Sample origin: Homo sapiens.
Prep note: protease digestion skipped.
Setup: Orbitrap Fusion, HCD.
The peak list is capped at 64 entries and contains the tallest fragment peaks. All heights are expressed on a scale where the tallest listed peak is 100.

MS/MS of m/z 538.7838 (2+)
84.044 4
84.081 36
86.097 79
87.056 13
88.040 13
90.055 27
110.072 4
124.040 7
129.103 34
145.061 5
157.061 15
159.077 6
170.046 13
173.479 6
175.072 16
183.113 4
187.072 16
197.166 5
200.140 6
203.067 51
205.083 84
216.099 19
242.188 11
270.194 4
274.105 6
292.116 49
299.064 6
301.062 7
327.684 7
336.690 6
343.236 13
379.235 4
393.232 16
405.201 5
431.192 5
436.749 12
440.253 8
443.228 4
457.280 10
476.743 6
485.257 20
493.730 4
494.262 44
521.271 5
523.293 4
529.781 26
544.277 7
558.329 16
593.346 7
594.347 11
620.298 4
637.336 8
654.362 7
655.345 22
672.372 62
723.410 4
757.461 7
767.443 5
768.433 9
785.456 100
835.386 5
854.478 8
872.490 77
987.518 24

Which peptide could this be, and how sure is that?
1. KLTNTNISDA - 0.99

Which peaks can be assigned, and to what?
785.456 = b(7)+, 205.083 = y(2)+, 86.097 = imm. L/I, 872.490 = b(8)+, 672.372 = b(6)+, 203.067 = internal SD, 292.116 = y(3)+, 494.262 = b(9)++, 84.081 = imm. K-NH3, 90.055 = y(1)+, 529.781 = precursor-H2O++, 987.518 = b(9)+, 655.345 = b(6)-NH3+, 485.257 = b(9)-H2O++, 216.099 = internal TN, 558.329 = b(5)+, 187.072 = y(2)-H2O+, 393.232 = b(7)++, 175.072 = internal SD-CO, 87.056 = imm. N, 343.236 = b(3)+, 88.040 = imm. D, 436.749 = b(8)++, 242.188 = b(2)+, 457.280 = b(4)+, 768.433 = b(7)-NH3+, 440.253 = b(4)-NH3+, 854.478 = b(8)-H2O+, 757.461 = a(7)+, 654.362 = b(6)-H2O+, 327.684 = b(6)-H2O++, 336.690 = b(6)++, 274.105 = y(3)-H2O+, 835.386 = y(8)+, 767.443 = b(7)-H2O+, 405.201 = y(4)+, 431.192 = internal TNTN, 443.228 = internal NTNI, 620.298 = y(6)+

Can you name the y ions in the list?
y1, y2, y3, y4, y6 and y8.

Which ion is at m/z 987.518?
That's b(9)+ at m/z 987.518, in other words the first 9 residues (KLTNTNISD), charge 1+.